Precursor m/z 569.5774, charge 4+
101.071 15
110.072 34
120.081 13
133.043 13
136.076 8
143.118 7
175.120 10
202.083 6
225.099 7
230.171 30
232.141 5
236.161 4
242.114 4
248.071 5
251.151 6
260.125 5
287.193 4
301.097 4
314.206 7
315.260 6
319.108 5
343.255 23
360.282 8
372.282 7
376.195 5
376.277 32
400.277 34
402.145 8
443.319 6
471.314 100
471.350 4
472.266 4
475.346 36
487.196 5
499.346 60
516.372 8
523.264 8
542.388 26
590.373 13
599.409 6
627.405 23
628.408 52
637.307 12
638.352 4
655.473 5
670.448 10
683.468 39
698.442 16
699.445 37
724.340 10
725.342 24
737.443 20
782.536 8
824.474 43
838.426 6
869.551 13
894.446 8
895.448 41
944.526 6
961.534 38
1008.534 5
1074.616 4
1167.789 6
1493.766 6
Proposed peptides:
1. [TMT6plex]-LQVIVC[Carbamidomethyl]SATLHSFDVK[TMT6plex] (0.99)
Elemental formula: C97[13C]8H173N23[15N]2O28S
Explained intensity: 54%
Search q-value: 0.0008
From protein: ATP-dependent RNA helicase DDX1 (DDX1, Q92499)
Residues: 401-416
Precursor neutral mass: 2274.280 Da
Labelled peaks:
101.071 15 immonium Q
110.072 34 immonium H
120.081 13 immonium F
133.043 13 immonium C(cam)
136.076 8 none
143.118 7 none
175.120 10 none
202.083 6 none
225.099 7 internal-HS
230.171 30 cleaved tag
232.141 5 none
236.161 4 none
242.114 4 internal-SAT-H2O
248.071 5 internal-C[Carbamidomethyl]S
251.151 6 internal-LH
260.125 5 internal-SAT
287.193 4 none
301.097 4 internal-C[Carbamidomethyl]SA-H2O
314.206 7 none
315.260 6 a1+
319.108 5 internal-C[Carbamidomethyl]SA
343.255 23 b1+
360.282 8 none
372.282 7 none
376.195 5 none
376.277 32 y1+
400.277 34 none
402.145 8 none
443.319 6 a2+
471.314 100 b2+
471.350 4 none
472.266 4 y6-H2O++
475.346 36 y2+
487.196 5 internal-HSFD
499.346 60 none
516.372 8 none
523.264 8 none
542.388 26 a3+
590.373 13 y3+
599.409 6 none
627.405 23 none
628.408 52 none
637.307 12 none
638.352 4 none
655.473 5 a4+
670.448 10 none
683.468 39 b4+
698.442 16 none
699.445 37 none
724.340 10 none
725.342 24 none
737.443 20 y4+
782.536 8 b5+
824.474 43 y5+
838.426 6 none
869.551 13 none
894.446 8 none
895.448 41 none
944.526 6 none
961.534 38 y6+
1008.534 5 none
1074.616 4 y7+
1167.789 6 none
1493.766 6 y11+

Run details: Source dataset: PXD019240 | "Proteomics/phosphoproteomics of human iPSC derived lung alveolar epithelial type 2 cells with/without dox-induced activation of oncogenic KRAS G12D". Species of origin: Homo sapiens. Conditions of this sample: strain: iPSC line with NKX2-1 GFP and SFTPC tdTomato reporters; material: iPSC-derived alveolar epithelial type 2 cells; genotype: doxycycline-inducible KRAS G12D in AAVS1; extract: whole proteome; tmt mix: doxycycline vs vehicle. Protease used: trypsin. Spectra were acquired on Q Exactive HF-X. Processing: isotope clusters collapsed and converted to charge 1; other peaks left as measured.